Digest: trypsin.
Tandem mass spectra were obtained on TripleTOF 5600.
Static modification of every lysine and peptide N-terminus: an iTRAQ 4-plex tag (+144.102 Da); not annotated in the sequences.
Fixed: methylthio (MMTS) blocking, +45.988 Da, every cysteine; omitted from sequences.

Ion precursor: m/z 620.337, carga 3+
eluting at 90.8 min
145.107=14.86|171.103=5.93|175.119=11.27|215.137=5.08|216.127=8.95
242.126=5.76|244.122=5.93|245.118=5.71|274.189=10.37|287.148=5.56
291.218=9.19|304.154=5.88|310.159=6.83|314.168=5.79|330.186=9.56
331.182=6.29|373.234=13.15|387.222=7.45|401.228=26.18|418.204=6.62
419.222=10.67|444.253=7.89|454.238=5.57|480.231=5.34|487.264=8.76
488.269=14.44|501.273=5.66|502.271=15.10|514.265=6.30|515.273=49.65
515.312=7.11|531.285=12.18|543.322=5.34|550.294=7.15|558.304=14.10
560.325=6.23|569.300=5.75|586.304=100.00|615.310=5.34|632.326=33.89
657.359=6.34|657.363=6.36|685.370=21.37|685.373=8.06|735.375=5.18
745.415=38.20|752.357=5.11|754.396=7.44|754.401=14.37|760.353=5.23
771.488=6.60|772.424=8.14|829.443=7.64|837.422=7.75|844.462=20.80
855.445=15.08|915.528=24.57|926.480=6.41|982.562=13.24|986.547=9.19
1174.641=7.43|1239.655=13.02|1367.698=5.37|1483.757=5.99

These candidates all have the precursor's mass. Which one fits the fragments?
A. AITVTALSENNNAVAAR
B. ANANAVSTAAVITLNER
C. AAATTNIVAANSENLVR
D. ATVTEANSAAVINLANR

Answer: B
Matched b and y ions stand at 3 for A, 13 for B, 4 for C and 1 for D.

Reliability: 99%
Assigned peaks:
| m/z | ion |
|---|---|
| 175.119 | y1+ |
| 215.137 | internal IT |
| 330.186 | b2+ |
| 373.234 | a3+ |
| 401.228 | b3+ |
| 418.204 | y3+ |
| 514.265 | y4-NH3+ |
| 515.273 | b4+ |
| 531.285 | y4+ |
| 586.304 | b5+ |
| 615.310 | y5-NH3+ |
| 632.326 | y5+ |
| 685.373 | b6+ |
| 745.415 | y6+ |
| 754.396 | b7-H2O+ |
| 855.445 | b8-H2O+ |
| 915.528 | y8+ |
| 926.480 | b9-H2O+ |
| 986.547 | y9+ |
| 1174.641 | y11+ |